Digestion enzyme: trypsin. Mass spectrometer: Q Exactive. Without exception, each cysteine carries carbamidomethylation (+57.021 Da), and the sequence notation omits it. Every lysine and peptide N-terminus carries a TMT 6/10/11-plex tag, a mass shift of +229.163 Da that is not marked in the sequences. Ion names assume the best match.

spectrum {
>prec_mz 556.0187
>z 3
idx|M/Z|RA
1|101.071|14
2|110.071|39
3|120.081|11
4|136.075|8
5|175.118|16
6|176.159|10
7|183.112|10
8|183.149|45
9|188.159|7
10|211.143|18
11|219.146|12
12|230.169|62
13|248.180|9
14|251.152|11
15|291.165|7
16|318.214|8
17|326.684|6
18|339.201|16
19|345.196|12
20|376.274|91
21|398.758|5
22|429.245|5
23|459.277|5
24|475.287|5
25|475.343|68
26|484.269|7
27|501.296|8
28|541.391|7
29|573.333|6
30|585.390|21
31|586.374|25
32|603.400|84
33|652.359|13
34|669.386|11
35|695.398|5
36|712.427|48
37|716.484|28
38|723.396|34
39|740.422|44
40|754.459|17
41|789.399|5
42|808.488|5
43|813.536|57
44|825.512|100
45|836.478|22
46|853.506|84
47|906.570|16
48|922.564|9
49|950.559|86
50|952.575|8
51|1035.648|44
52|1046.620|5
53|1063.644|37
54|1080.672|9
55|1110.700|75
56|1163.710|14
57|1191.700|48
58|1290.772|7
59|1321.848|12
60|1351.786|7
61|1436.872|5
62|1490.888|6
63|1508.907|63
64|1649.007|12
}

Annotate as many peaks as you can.
376.27 (y1 +K), 475.34 (y2 +V), 603.40 (y3 +Q), 716.48 (y4 +I), 813.54 (y5 +P), 1321.85 (y10), 345.20 (b1 +D), 501.30 (b2 +R), 251.15 (b2^2), 669.39 (b4 +PA), 740.42 (b5 +A), 853.51 (b6 +L), 950.56 (b7 +P), 1063.64 (b8 +I), 1191.70 (b9 +Q), 1290.77 (b10 +V), 585.39 (y3-H2O), 586.37 (y3-NH3), 398.76 (y5-NH3^2), 484.27 (b2-NH3), 291.17 (b3-NH3^2), 652.36 (b4-NH3), 326.68 (b4-NH3^2), 723.40 (b5-NH3), 836.48 (b6-NH3), 1046.62 (b8-NH3), 712.43 (a5), 825.51 (a6), 922.56 (a7), 1035.65 (a8), 1163.71 (a9), 183.15 (int. LP-CO), 211.14 (int. LP), 339.20 (int. PIQ), 101.07 (Q immonium), 230.17 (cleaved tag)

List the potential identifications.
1) DRPAALPIQVK	0.99